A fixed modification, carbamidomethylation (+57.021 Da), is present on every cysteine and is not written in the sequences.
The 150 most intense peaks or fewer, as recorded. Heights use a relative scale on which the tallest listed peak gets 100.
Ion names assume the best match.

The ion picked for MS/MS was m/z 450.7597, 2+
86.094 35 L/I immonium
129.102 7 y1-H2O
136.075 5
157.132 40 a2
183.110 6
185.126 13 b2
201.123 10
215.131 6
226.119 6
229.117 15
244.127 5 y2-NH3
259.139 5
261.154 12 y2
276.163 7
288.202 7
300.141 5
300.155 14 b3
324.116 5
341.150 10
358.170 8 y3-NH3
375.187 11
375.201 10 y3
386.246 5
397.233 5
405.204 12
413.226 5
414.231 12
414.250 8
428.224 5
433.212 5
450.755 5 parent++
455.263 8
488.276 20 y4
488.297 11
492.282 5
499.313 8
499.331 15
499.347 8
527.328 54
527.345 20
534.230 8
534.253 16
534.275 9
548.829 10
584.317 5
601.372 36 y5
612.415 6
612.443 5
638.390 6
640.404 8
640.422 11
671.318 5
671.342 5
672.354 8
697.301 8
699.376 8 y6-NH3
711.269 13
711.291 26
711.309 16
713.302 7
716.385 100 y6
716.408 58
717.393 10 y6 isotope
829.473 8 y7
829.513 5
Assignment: ALDLLNNK
Conf.: 0.99
Elemental formula: C39H69N11O13
Calculated mass: 899.5076 Da
Mass error: -3.1 ppm
Matched intensity: 39%
Order not shown by the fragments: N7-K8

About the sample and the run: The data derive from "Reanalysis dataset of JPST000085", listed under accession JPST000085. Species: Homo sapiens. iPSC (585A1) protein digest analysed without prefractionation on a 2-m monolithic silica C18 capillary column, TripleTOF 5600; searched with ProteinPilot, X!Tandem and Comet against UniProt/Swiss-Prot human, 1% FDR. Sample details: strain: 585A1 induced pluripotent stem cell line; material: cells. Protein digestion was performed with trypsin. Mass spectrometer used: TripleTOF 5600.